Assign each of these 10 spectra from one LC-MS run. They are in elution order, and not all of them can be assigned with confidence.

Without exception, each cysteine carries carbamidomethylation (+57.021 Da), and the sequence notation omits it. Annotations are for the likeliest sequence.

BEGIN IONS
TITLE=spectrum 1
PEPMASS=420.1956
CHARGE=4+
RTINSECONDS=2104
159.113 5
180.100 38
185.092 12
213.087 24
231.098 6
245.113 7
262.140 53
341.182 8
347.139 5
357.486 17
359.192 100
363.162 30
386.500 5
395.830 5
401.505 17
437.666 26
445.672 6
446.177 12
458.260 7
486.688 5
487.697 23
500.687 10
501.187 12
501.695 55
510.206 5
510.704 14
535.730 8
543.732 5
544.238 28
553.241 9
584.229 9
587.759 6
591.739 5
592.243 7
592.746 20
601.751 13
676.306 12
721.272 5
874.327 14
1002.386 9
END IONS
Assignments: y2 +DK (262.140) | y3 +P (359.192) | y3++ (180.100) | y4 +V (458.260) | b8++ (510.704) | y2-NH3 (245.113) | y3-H2O (341.182) | b6-H2O (721.272) | b7-H2O (874.327) | b7-H2O++ (437.666) | b8-H2O (1002.386) | b8-H2O++ (501.695) | b10-H2O++ (601.751) | int PD-CO (185.092) | int PD (213.087)
Call: EGDHYHH[Oxidation]QISVPDK
Conf.: 25%
Other possibilities: EGDHYH[Oxidation]HQISVPDK 5%; EGDH[Oxidation]YHHQISVPDK 5%

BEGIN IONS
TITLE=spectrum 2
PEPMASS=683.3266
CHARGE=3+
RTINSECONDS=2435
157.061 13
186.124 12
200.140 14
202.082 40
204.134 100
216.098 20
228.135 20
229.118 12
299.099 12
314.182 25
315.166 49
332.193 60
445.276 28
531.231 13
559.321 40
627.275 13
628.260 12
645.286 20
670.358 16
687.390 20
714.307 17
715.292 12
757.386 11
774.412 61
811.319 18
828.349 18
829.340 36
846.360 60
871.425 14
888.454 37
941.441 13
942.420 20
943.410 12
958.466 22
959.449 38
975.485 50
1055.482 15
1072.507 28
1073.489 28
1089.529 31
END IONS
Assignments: y2 +GK (204.134) | y3 +Q (332.193) | y4 +I (445.276) | y5 +N (559.321) | y7 +SQ (774.412) | y8 +N (888.454) | y9 +S (975.485) | y10 +N (1089.529) | b2 +LN[Deamidated] (229.118) | b6 (645.286) | b8 +SN (846.360) | b9 +L (959.449) | b10 +N (1073.489) | y2-H2O (186.124) | y3-H2O (314.182) | y3-NH3 (315.166) | y6-NH3 (670.358) | y7-NH3 (757.386) | y8-NH3 (871.425) | y9-NH3 (958.466) | y10-NH3 (1072.507) | b6-H2O (627.275) | b6-NH3 (628.260) | b7-H2O (714.307) | b7-NH3 (715.292) | b8-H2O (828.349) | b8-NH3 (829.340) | b9-H2O (941.441) | b9-NH3 (942.420) | b10-H2O (1055.482) | int NL-CO (200.140) | int SN (202.082) | int NT (216.098) | int NL (228.135)
Call: LN[Deamidated]SNTNSNLNSNSQNIQGK
Conf.: 75%
Other possibilities: LNSN[Deamidated]TNSNLNSNSQNIQGK 10%; LNSNTN[Deamidated]SNLNSNSQNIQGK 5%

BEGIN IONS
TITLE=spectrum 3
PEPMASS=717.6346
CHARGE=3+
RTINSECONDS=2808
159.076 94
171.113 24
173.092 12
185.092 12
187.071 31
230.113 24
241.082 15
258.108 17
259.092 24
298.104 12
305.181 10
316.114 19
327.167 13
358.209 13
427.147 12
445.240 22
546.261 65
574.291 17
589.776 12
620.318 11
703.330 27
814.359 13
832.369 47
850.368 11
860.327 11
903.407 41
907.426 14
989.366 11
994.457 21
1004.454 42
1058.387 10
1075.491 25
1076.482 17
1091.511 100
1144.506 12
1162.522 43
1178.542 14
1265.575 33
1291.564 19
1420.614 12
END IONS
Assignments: nothing assigned
Call: no confident match

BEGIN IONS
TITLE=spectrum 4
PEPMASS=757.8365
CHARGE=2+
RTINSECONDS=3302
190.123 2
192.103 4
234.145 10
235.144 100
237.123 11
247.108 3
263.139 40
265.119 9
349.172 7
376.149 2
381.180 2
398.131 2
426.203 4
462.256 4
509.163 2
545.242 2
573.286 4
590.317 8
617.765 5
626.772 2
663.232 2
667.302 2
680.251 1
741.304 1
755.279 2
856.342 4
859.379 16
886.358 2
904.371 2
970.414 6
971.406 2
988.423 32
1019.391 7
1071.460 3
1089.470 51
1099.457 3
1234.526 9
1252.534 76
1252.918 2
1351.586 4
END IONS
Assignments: y2 +SK (234.145) | y3 +D (349.172) | y4 +L (462.256) | y5 +Q (590.317) | y8 +N[Ammonia-loss]GD (859.379) | y9 +E (988.423) | y10 +T (1089.470) | y10++ (545.242) | y11 +Y (1252.534) | y11++ (626.772) | b2 +YV (263.139) | b3 +Y (426.203) | y5-NH3 (573.286) | y9-H2O (970.414) | y10-H2O (1071.460) | y11-H2O (1234.526) | y11-H2O++ (617.765) | y12-H2O++ (667.302) | a2 (235.144) | int YT-CO (237.123) | int YT-H2O (247.108) | int YT (265.119) | int N[Ammonia-loss]GDQ (398.131)
Call: YVYTEN[Ammonia-loss]GDQLDSK
Conf.: 70%
Other possibilities: none close

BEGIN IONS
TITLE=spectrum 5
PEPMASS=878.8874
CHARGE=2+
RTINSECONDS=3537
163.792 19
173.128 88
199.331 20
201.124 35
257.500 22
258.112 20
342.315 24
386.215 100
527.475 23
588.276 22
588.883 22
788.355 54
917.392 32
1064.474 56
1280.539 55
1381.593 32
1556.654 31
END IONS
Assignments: y3 +PNR (386.215) | y5 +SD (588.276) | y7 +EA (788.355) | y8 +E (917.392) | y9 +F (1064.474) | y11 +SE (1280.539) | y12 +T (1381.593) | b2 +SL (201.124) | a2 (173.128)
Call: SLSSTSEFEEASDPNR via the M+1 peak
Conf.: 99%
Other possibilities: none close
Modified residues: none; Molecular formula: C71H110N20O32; Calculated monoisotopic mass: 1754.7595 Da

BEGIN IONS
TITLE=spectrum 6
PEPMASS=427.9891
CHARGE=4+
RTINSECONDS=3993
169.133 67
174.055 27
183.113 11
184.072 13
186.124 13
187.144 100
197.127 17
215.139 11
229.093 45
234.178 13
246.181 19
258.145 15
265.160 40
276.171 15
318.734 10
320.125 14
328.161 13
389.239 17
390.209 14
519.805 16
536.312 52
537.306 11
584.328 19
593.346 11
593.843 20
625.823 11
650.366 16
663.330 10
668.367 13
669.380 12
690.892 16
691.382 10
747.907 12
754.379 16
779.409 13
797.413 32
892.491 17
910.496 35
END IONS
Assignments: nothing assigned
Call: unidentified

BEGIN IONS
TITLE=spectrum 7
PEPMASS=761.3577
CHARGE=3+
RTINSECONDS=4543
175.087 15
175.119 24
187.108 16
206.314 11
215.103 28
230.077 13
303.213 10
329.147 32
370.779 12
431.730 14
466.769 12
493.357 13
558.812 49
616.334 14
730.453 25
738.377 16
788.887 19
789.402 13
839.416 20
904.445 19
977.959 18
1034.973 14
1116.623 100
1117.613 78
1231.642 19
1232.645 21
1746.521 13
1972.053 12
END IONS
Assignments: y1 +R (175.119) | y2 +K (303.213) | y6 (730.453) | y7++ +W[Oxidation] (466.769) | y9 +PS (1116.623) | y9++ (558.812) | y10 +D (1231.642) | y10++ (616.334) | y13++ +TED (788.887) | y14++ +T (839.416) | b2 +VD (215.103) | b3 +N (329.147) | a2 (187.108) | int DN (230.077) | y10 M+1 (1232.645)
Call: VDNFETTEDDPSW[Oxidation]SINIKR
Conf.: 70%
Other possibilities: none close

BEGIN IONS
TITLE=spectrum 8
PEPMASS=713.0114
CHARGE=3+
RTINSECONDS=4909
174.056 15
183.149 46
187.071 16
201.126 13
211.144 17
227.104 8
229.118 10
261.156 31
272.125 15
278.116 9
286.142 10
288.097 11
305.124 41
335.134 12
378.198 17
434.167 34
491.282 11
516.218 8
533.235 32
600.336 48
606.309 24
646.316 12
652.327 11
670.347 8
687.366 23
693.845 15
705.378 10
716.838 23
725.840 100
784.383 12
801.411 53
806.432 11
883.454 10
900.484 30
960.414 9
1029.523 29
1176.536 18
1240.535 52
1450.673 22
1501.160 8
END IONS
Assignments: y2 +NK (261.156) | y5 +PEI (600.336) | y6 +S (687.366) | y7 +N (801.411) | y8 +V (900.484) | y9 +E (1029.523) | b2 +NW[Trp->Kynurenin] (305.124) | b3 +E (434.167) | b4 +V (533.235) | b5 +I (646.316) | b12 (1450.673) | y6-NH3 (670.347) | y7-NH3 (784.383) | y8-NH3 (883.454) | b2-NH3 (288.097) | int EV-CO (201.126) | int PE (227.104) | int EV (229.118) | int YN (278.116) | int YNG (335.134)
Call: NW[Trp->Kynurenin]EVIYNGQEVNSPEINK
Conf.: 90%
Other possibilities: none close
Modified residues: oxidation to kynurenine on W2; Molecular formula: C93H141N25O33; Calculated monoisotopic mass: 2136.0124 Da

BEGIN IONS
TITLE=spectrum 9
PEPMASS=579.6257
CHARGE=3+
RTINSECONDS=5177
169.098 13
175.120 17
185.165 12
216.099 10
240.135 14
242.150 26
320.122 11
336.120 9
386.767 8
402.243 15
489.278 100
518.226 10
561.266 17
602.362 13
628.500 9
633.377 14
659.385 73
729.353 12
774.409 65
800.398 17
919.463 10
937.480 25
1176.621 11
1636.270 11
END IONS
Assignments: y1 +R (175.120) | y3 +QV (402.243) | y4 +S (489.278) | y5 +I (602.362) | y6 +G (659.385) | y7 +D (774.409) | y8 +Y (937.480) | b2 +LQ (242.150) | b4 +W[Trp->Kynurenin]E (561.266) | b6 +PA (729.353) | b7 +A (800.398) | y8-H2O (919.463) | int PA (169.098) | int SQ (216.099) | int PAA (240.135) | int W[Trp->Kynurenin]E (320.122) | int YDG (336.120) | int PAAYD (518.226)
Call: LQW[Trp->Kynurenin]EPAAYDGISQVR
Conf.: 85%
Other possibilities: none close
Modified residues: oxidation to kynurenine on W3; Molecular formula: C77H117N21O25; Calculated monoisotopic mass: 1735.8529 Da

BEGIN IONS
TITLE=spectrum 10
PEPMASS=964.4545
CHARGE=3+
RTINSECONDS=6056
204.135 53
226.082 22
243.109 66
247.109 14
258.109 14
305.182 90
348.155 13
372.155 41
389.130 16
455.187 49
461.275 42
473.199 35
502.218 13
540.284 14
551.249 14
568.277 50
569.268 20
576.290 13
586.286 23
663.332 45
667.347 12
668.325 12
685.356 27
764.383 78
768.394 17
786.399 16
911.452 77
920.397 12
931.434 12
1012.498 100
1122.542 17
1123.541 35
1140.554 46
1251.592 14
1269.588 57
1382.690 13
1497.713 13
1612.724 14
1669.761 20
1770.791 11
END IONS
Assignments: y2 +GK (204.135) | y3 +T (305.182) | y5 +GV (461.275) | y6 +N[Deamidated] (576.290) | y7 +S (663.332) | y8 +T (764.383) | y9 +F (911.452) | y10 +T (1012.498) | y11 +Q (1140.554) | y12 +E (1269.588) | y13 +L (1382.690) | y14 +D (1497.713) | y15 +D (1612.724) | y16 +G (1669.761) | y17 +T (1770.791) | b2 +NQ (243.109) | b3 +E (372.155) | b4 +T (473.199) | b5 +I (586.286) | b6 +V (685.356) | b7 +T (786.399) | y11-H2O (1122.542) | y11-NH3 (1123.541) | y12-H2O (1251.592) | b2-NH3 (226.082) | b4-H2O (455.187) | b5-H2O (568.277) | b6-H2O (667.347) | b6-NH3 (668.325) | b7-H2O (768.394) | b8-H2O (931.434) | int QE (258.109) | int TGDD (389.130)
Call: NQETIVTYTATGDDLEQTFTSN[Deamidated]GVTGK
Conf.: 99%
Other possibilities: none close
Modified residues: deamidation on N22; Molecular formula: C122H191N31O50; Calculated monoisotopic mass: 2890.3356 Da

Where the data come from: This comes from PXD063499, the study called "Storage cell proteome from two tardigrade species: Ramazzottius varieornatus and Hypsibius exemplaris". The study covers Ramazzottius varieornatus and Hypsibius exemplaris. The sample: material: storage cells; treatment: starved 48 h. The peptides result from digestion with trypsin. Spectra from Orbitrap Exploris 480, fragmentation method HCD.